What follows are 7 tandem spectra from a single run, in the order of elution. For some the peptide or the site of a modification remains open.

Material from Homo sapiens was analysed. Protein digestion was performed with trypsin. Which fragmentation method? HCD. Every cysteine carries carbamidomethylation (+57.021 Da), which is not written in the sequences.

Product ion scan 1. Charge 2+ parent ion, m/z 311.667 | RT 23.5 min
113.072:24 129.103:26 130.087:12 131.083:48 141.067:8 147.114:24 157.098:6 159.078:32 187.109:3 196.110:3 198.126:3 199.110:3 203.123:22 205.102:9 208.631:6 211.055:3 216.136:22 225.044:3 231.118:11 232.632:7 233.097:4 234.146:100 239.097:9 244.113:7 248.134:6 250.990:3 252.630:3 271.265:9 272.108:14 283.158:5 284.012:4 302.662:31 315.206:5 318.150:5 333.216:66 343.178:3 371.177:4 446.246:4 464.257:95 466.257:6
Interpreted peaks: 147.114: y1 +K | 234.146: y2 +S | 333.216: y3 +V | 464.257: y4 +M | 232.632: y4(2+) | 283.158: y5(2+) +T | 159.078: b2 +GT | 129.103: y1-H2O | 130.087: y1-NH3 | 216.136: y2-H2O | 315.206: y3-H2O | 446.246: y4-H2O | 141.067: b2-H2O | 272.108: b3-H2O | 371.177: b4-H2O | 131.083: a2 | 302.662: p-H2O(2+) | 187.109: int. VS | 203.123: int. MV-CO | 205.102: int. TM-CO | 231.118: int. MV | 233.097: int. TM | 318.150: int. MVS
Best hit: GTMVSK (confidence 99%)
Residues the ladder does not order: none

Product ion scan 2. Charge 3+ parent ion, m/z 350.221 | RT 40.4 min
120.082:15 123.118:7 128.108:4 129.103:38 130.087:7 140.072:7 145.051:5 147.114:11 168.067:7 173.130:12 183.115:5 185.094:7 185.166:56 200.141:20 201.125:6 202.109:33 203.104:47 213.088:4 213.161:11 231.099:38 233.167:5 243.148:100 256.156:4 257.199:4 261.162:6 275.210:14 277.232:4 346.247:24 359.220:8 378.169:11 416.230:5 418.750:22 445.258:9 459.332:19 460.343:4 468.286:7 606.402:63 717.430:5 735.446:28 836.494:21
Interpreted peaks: 147.114: y1 +K | 275.210: y2 +K | 346.247: y3 +A | 459.332: y4 +L | 606.402: y5 +F | 735.446: y6 +E | 836.494: y7 +T | 418.750: y7(2+) | 468.286: y8(2+) +V | 213.161: b2 +LV | 129.103: y1-H2O | 130.087: y1-NH3 | 257.199: y2-H2O | 717.430: y6-H2O | 359.220: y6-H2O(2+) | 185.166: a2 | 173.130: int. VT-CO | 183.115: int. VT-H2O | 200.141: int. AK | 201.125: int. VT | 203.104: int. TE-CO | 213.088: int. TE-H2O | 231.099: int. TE | 233.167: int. FL-CO | 261.162: int. FL | 378.169: int. TEF | 120.082: Imm-F
Best hit: LVTEFLAKK (confidence 99%)
Residues the ladder does not order: none

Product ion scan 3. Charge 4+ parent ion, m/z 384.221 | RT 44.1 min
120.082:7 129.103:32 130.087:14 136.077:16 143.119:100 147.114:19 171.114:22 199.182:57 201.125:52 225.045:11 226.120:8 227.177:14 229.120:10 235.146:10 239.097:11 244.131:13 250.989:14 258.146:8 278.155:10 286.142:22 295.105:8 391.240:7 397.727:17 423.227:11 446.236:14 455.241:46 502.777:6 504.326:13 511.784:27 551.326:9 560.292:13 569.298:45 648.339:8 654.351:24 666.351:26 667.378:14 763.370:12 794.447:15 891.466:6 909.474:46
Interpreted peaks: 147.114: y1 +K | 423.227: y3 +FE | 551.326: y4 +K | 666.351: y5 +D | 794.447: y6 +K | 397.727: y6(2+) | 909.474: y7 +N[+0.9840] | 455.241: y7(2+) | 511.784: y8(2+) +L | 569.298: y9(2+) +D | 654.351: y11(2+) +GI | 227.177: b2 +II | 129.103: y1-H2O | 130.087: y1-NH3 | 258.146: y2-H2O | 648.339: y5-H2O | 891.466: y7-H2O | 446.236: y7-H2O(2+) | 502.777: y8-H2O(2+) | 560.292: y9-H2O(2+) | 199.182: a2 | 143.119: int. IG-CO | 171.114: int. IG | 201.125: int. ID-CO | 229.120: int. ID | 244.131: int. N[+0.9840]K | 286.142: int. GID | 120.082: Imm-F
Best hit: IIGIDLN[+0.9840]KDKFEK (confidence 99%)
Residues the ladder does not order: G3-I4, F11-E12

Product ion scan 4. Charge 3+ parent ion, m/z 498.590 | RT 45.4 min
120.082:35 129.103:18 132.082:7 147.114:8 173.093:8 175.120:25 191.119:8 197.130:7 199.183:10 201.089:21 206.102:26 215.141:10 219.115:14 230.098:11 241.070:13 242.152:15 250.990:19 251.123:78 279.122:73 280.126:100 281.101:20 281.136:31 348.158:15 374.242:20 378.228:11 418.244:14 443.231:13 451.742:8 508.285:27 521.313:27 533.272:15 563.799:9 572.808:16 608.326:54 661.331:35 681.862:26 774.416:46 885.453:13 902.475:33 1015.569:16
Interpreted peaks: 175.120: y1 +R | 418.244: y3 +KD | 533.272: y4 +D | 661.331: y5 +Q | 774.416: y6 +I | 902.475: y7 +Q | 451.742: y7(2+) | 1015.569: y8 +I | 508.285: y8(2+) | 572.808: y9(2+) +E | 608.326: y10(2+) +A | 681.862: y11(2+) +F | 279.122: b2 +MF | 885.453: y7-NH3 | 443.231: y7-NH3(2+) | 563.799: y9-H2O(2+) | 251.123: a2 | 173.093: int. AE-CO | 191.119: int. FA-CO | 201.089: int. AE | 219.115: int. FA | 242.152: int. IQ | 348.158: int. FAE | 120.082: Imm-F
Best hit: MFAEIQIQDKDR (confidence 99%)
Residues the ladder does not order: K10-D11

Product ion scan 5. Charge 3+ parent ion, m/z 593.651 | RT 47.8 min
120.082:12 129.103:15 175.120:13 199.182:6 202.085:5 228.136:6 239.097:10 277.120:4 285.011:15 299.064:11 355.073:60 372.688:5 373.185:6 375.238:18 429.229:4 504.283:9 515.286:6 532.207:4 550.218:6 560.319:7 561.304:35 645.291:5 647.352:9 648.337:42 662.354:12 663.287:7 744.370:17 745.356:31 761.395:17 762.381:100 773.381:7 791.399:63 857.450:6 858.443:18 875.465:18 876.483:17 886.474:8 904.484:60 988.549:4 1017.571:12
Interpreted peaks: 175.120: y1 +R | 375.238: y3 +SI | 504.283: y4 +Q[+0.9840] | 561.304: y5 +G | 648.337: y6 +S | 762.381: y7 +N | 875.465: y8 +L | 988.549: y9 +L | 515.286: b5 | 662.354: b6 +F | 791.399: b7 +E | 904.484: b8 +L | 1017.571: b9 +L | 744.370: y7-H2O | 745.356: y7-NH3 | 372.688: y7-H2O(2+) | 857.450: y8-H2O | 858.443: y8-NH3 | 429.229: y8-H2O(2+) | 773.381: b7-H2O | 886.474: b8-H2O | 876.483: a8 | 202.085: int. NS | 228.136: int. LN | 277.120: int. FE | 120.082: Imm-F
Best hit: KISEGFELLNSGQ[+0.9840]SIR (confidence 99%)
Residues the ladder does not order: K1-G5, S14-I15

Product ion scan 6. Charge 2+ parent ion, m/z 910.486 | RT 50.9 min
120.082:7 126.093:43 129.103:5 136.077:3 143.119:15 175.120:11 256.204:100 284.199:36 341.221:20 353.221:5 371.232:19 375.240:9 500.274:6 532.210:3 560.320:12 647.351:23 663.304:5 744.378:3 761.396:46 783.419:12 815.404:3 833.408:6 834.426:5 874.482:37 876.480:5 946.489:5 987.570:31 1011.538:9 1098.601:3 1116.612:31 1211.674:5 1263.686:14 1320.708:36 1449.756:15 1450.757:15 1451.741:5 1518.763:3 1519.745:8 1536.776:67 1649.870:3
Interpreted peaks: 175.120: y1 +R | 375.240: y3 +SI | 560.320: y5 +GQ | 647.351: y6 +S | 761.396: y7 +N | 874.482: y8 +L | 987.570: y9 +L | 1116.612: y10 +E | 1263.686: y11 +F | 1320.708: y12 +G | 1449.756: y13 +E | 1536.776: y14 +S | 1649.870: y15 +I | 284.199: b2 +[+42.0106]-KI | 371.232: b3 +S | 500.274: b4 +E | 833.408: b7 +GFE | 946.489: b8 +L | 744.378: y7-NH3 | 1098.601: y10-H2O | 1518.763: y14-H2O | 1519.745: y14-NH3 | 353.221: b3-H2O | 815.404: b7-H2O | 143.119: a1 | 256.204: a2 | 341.221: int. LLN | 120.082: Imm-F | 1450.757: y13 13C
Best hit: [+42.0106]-KISEGFELLNSGQSIR (confidence 90%); or K[+42.0106]ISEGFELLNSGQSIR (confidence 5%)
Residues the ladder does not order: G12-Q13, S14-I15

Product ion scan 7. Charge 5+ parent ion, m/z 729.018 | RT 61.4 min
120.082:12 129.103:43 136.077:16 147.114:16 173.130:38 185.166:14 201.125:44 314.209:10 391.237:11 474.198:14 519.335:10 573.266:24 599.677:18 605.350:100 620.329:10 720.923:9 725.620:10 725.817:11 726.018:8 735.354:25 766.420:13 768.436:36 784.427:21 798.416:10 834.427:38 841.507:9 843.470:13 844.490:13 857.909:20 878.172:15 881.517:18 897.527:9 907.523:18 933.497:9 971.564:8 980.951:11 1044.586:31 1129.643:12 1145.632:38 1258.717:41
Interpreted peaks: 147.114: y1 +K | 519.335: y4 +PFK | 907.523: y15(2+) | 605.350: y15(3+) | 971.564: y16(2+) +K | 474.198: b4 | 573.266: b5 +V | 798.416: b7 +PK | 129.103: y1-H2O | 725.620: p-NH3(5+) | 314.209: int. LVT | 120.082: Imm-F | 725.817: p-NH3(5+) 13C | 726.018: p-NH3(5+) 13C2
Best hit: SRDDVPKLVTEFLAKKFDLDQLITHVLPFKK (confidence 60%)